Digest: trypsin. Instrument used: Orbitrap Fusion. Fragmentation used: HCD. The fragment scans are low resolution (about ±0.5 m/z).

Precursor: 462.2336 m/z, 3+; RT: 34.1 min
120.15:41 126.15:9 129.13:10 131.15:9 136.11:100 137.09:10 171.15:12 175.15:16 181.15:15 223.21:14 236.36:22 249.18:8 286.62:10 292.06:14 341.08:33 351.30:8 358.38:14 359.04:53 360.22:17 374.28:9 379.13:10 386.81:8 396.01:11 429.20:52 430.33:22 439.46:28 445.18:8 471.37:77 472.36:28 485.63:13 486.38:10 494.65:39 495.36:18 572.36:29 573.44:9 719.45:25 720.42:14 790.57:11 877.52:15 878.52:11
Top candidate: ESYQSAFTPAKR
Match confidence: confident, 99%
Mods: none; Precursor mass error: +0.5 ppm; Matched intensity: 52%; Backbone bonds with an ion: 7 of 11; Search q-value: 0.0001; Protein: E3 ubiquitin-protein ligase RNF220 (RNF220, Q5VTB9); Taxon: Homo sapiens; Observed mass: 1383.679 Da; Order not shown by the fragments: E1-Q4, A10-K11
Ion assignments: 136.11 [Imm-Y], 471.37 [y4], 120.15 [Imm-F], 572.36 [y5], 472.36 [y4 13C], 439.46 [y8(2+)], 719.45 [y6], 236.36 [y4(2+)], 175.15 [y1], 877.52 [y8], 720.42 [y6 13C], 396.01 [y7(2+)], 790.57 [y7], 374.28 [y3], 573.44 [y5 13C], 386.81 [y7-H2O(2+)], 351.30 [y6-H2O(2+)]